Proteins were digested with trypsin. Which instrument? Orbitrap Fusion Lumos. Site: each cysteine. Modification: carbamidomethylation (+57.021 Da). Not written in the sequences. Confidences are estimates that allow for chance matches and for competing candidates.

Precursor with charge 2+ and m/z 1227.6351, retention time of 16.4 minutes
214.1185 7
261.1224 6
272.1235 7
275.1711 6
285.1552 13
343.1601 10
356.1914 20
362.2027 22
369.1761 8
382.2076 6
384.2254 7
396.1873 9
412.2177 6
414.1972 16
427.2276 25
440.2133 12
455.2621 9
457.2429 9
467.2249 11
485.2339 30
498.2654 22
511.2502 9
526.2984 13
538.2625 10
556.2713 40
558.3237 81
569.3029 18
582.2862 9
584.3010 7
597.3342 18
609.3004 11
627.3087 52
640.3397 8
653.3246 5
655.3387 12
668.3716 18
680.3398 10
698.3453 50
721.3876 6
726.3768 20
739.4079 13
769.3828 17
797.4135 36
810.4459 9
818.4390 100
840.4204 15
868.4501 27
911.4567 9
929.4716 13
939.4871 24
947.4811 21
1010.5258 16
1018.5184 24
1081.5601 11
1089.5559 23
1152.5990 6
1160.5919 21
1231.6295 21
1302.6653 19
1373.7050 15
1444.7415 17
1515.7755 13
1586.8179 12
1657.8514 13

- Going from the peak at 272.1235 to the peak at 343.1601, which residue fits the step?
  The gap comes to 71.0366. The residue that fits is alanine (A), residue mass 71.0371.

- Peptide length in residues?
  Residues: 29.

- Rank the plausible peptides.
  * EAAAAAAAAVAAAAAAAAAAEPYPVSGAK (good)

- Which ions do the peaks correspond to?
  internal-AAA: 214.1185
internal-PY: 261.1224
b3: 272.1235
y3: 275.1711
internal-AAAA: 285.1552
b4: 343.1601
y4: 362.2027
internal-AAEP: 369.1761
b5-H2O: 396.1873
internal-PVSGA: 412.2177
b5: 414.1972
a6: 457.2429
b6-H2O: 467.2249
b6: 485.2339
b7-H2O: 538.2625
b7: 556.2713
y6: 558.3237
b8-H2O: 609.3004
b8: 627.3087
b9-H2O: 680.3398
b9: 698.3453
y7: 721.3876
b10: 797.4135
y8: 818.4390
b11: 868.4501
y9-H2O: 929.4716
b12: 939.4871
y9: 947.4811
b13: 1010.5258
y10: 1018.5184
b14: 1081.5601
y11: 1089.5559
b15: 1152.5990
y12: 1160.5919
y13: 1231.6295
y14: 1302.6653
y15: 1373.7050
y16: 1444.7415
y17: 1515.7755
y18: 1586.8179
y19: 1657.8514